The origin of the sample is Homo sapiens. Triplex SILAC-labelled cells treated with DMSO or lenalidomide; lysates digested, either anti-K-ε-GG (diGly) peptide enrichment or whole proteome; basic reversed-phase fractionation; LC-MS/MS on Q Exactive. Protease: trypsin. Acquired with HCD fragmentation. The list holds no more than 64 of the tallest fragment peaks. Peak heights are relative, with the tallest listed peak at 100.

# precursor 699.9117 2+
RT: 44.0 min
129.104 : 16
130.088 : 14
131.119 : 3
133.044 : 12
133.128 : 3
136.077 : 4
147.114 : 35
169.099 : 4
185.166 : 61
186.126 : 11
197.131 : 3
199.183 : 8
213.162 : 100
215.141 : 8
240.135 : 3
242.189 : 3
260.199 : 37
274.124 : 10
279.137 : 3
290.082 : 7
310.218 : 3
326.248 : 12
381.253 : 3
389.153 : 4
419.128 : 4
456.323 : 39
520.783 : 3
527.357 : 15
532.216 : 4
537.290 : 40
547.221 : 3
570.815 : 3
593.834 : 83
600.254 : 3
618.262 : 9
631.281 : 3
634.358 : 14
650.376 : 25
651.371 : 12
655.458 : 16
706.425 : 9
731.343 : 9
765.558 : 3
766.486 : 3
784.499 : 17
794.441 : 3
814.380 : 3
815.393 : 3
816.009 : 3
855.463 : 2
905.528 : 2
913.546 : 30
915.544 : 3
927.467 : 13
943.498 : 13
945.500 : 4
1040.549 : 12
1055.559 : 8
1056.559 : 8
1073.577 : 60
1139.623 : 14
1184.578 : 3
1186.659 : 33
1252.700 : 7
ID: VLIC[Carbamidomethyl]EEKAPVLK
Confidence: high, 99%
Alternatives: n/a
Protein match: WD repeat-containing protein 48 (WDR48, Q8TAF3) | Position in protein: 288-299 | Taxon: Homo sapiens
Annotated peaks: 213.162 b2, 593.834 y10++, 185.166 a2, 1073.577 y9, 537.290 y9++, 456.323 y4, 260.199 y2, 147.114 y1, 1186.659 y10, 913.546 y8, 650.376 y11++, 784.499 y7, 129.104 y1-H2O, 655.458 y6, 527.357 y5, 1139.623 b10, 130.088 y1-NH3, 943.498 b8, 133.044 imm(C(cam)), 1040.549 b9, 326.248 b3, 274.124 internal-IC[Carbamidomethyl], 1056.559 y9-H2O iso1, 1055.559 y9-H2O, 1252.700 b11, 290.082 internal-C[Carbamidomethyl]E, 419.128 internal-C[Carbamidomethyl]EE, 169.099 internal-AP, 242.189 y2-H2O, 197.131 internal-PV, 381.253 internal-APVL, 310.218 internal-PVL, 547.221 internal-C[Carbamidomethyl]EEK, 766.486 y7-H2O, 520.783 b9++